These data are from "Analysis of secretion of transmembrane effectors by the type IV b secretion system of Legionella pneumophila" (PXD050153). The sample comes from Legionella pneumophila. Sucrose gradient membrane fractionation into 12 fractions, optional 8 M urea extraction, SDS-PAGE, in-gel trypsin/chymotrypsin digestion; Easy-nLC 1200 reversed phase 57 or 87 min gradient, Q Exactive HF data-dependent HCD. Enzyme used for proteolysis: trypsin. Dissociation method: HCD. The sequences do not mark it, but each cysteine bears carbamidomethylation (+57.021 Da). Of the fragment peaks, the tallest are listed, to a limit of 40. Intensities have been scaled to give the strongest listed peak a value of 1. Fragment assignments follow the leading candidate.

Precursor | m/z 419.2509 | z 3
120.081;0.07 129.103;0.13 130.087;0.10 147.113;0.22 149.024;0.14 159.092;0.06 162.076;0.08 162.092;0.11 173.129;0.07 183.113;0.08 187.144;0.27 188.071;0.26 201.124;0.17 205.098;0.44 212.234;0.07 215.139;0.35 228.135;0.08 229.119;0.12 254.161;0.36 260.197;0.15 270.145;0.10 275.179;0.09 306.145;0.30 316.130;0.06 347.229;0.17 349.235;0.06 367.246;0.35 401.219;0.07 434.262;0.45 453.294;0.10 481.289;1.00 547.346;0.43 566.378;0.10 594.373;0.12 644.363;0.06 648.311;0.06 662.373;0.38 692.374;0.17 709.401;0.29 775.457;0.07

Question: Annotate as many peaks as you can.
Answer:
147.113 y1+ +K
260.197 y2+ +L
347.229 y3+ +S
434.262 y4+ +S
547.346 y5+ +L
662.373 y6+ +D
775.457 y7+ +L
254.161 b2+ +RP
367.246 b3+ +I
481.289 b4+ +N
594.373 b5+ +L
709.401 b6+ +D
129.103 y1-H2O+
130.087 y1-NH3+
644.363 y6-H2O+
349.235 b3-H2O+
692.374 b6-NH3+
453.294 a4+
566.378 a5+
173.129 internal-LS-CO
183.113 internal-LS-H2O
201.124 internal-LS
228.135 internal-IN
229.119 internal-LD

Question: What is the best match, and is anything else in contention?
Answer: RPINLDLSSLK 99%

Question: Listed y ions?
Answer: y1, y2, y3, y4, y5, y6 and y7.

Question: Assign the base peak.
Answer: The peak at m/z 481.289 is the ion b4+, which here means the first 4 residues (RPIN), charge 1+.

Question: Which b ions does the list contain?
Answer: b2, b3, b4, b5 and b6.